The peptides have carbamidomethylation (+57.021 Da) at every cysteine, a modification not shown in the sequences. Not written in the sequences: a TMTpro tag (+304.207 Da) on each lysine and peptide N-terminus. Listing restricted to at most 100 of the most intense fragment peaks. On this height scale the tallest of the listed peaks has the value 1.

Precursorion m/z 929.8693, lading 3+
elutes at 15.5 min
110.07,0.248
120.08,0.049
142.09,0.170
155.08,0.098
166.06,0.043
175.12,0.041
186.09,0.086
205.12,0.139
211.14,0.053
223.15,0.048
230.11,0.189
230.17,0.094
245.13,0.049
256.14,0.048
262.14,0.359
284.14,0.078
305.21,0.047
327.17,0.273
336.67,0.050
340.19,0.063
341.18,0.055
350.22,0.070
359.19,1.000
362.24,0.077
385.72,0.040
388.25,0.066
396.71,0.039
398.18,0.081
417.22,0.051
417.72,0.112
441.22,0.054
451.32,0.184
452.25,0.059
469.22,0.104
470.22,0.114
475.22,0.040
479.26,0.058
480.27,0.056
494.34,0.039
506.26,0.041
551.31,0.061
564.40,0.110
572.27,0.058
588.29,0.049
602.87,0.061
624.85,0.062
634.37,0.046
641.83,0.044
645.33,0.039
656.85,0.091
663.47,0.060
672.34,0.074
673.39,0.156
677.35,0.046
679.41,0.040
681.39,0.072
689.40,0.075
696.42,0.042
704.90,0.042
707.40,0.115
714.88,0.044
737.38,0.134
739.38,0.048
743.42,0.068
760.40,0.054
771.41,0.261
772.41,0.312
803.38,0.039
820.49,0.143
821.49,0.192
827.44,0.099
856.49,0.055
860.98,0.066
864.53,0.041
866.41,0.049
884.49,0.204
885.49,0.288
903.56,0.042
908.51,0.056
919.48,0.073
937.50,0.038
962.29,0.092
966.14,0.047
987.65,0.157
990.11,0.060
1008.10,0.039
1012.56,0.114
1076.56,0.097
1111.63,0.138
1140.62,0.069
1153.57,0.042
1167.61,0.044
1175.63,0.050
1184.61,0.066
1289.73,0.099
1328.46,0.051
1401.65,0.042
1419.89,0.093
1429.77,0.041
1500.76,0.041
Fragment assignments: 451.32 = y1 +K, 564.40 = y2 +I, 663.47 = y3 +V, 987.65 = y6 +PNI, 494.34 = y6 2+, 362.24 = b1 +G, 737.38 = b4 +M(+15.99)LD, 1076.56 = b7 +PLE, 1175.63 = b8 +V, 656.85 = b9 2+ +H, 827.44 = b12 2+ +LLD, 673.39 = b4-CH4SO, 1012.56 = b7-CH4SO, 1111.63 = b8-CH4SO, 110.07 = immonium H, 120.08 = immonium F, 305.21 = cleaved tag
Assignment: GM(+15.99)LDPLEVHLLDFPNIVIK
How sure: 90%
Modifications: oxidation on M2 | Elemental formula: C117[13C]14H213N25[15N]4O34S | Calculated mass: 2786.5902 Da | Protein's organism: Homo sapiens | Residues the ladder does not order: M2-D4, P5-E7, L10-D12, P14-I16

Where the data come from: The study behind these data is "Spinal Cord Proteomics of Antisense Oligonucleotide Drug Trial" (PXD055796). The sample comes from Homo sapiens. Sample conditions: run type: fraction series; material: spinal cord tissue; extract: high-pH reversed-phase peptide fraction; fraction: 24. The digest was prepared with trypsin. Instrument = Orbitrap Astral; fragmentation = HCD.